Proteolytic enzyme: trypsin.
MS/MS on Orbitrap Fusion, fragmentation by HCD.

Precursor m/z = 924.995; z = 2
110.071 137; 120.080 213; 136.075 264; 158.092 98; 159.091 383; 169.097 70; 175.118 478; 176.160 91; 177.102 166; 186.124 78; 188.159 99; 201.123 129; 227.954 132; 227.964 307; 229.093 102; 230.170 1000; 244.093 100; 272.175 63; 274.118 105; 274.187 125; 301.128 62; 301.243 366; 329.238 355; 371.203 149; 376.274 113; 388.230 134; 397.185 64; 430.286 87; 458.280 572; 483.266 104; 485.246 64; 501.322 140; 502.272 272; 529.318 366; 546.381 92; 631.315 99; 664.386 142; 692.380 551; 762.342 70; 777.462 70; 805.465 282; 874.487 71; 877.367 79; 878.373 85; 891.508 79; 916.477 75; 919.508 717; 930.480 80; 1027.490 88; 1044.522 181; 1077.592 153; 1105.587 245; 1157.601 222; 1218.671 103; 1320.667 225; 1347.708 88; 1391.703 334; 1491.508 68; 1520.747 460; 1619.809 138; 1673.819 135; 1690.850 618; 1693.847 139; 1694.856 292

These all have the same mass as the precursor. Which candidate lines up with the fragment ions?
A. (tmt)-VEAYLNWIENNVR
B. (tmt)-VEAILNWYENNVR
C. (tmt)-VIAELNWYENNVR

Option A.

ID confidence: 0.99
Peak labels: Imm-Y at 136.075, y1-NH3+ at 158.092, Imm-W at 159.091, y1+ at 175.118, int NN at 229.093, intact tag at 230.170, int EN at 244.093, y2+ at 274.187, int NW at 301.128, a1+ at 301.243, b1+ at 329.238, y3-NH3+ at 371.203, y3+ at 388.230, a2+ at 430.286, b2+ at 458.280, y4-NH3+ at 485.246, a3+ at 501.322, y4+ at 502.272, b3+ at 529.318, y5+ at 631.315, a4+ at 664.386, b4+ at 692.380, b5+ at 805.465, a6+ at 891.508, prec-NH3++ at 916.477, b6+ at 919.508, y7+ at 930.480, y8-NH3+ at 1027.490, y8+ at 1044.522, a7+ at 1077.592, b7+ at 1105.587, y9+ at 1157.601, b8+ at 1218.671, y10+ at 1320.667, b9+ at 1347.708, y11+ at 1391.703, y12+ at 1520.747